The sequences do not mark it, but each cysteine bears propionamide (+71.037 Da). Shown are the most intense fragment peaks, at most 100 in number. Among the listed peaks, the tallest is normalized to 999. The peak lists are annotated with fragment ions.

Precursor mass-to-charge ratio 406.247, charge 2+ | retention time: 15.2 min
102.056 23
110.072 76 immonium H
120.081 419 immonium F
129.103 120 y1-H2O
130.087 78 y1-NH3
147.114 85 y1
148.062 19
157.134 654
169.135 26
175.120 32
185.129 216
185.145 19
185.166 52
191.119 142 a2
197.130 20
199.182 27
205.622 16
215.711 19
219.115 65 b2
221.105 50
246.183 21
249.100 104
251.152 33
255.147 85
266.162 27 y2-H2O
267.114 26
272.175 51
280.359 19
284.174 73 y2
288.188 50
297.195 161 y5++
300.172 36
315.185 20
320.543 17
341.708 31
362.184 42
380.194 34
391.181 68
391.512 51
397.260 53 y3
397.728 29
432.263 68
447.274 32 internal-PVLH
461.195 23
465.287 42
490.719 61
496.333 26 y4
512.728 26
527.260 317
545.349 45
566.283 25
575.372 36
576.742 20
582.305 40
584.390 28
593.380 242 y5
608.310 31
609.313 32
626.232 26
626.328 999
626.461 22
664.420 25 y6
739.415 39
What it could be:
1. FAPVLHK: 99%
Mods: none
Chemical formula: C40H62N10O8
Theoretical neutral mass: 810.4752 Da
Cleavage: one end was not made by the enzyme
Residues whose order the peaks leave open: none

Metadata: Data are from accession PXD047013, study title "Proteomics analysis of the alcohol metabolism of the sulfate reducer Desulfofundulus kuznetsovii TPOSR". Sample: Desulfofundulus sp. TPOSR. Recorded for this sample: strain: TPOSR (DSM 110707); genome: GCF_011393055.1; material: cells; treatment: lactate (20 mM) as electron donor; time: mid-exponential phase. Protease: trypsin. Setup: Orbitrap Exploris 480, HCD.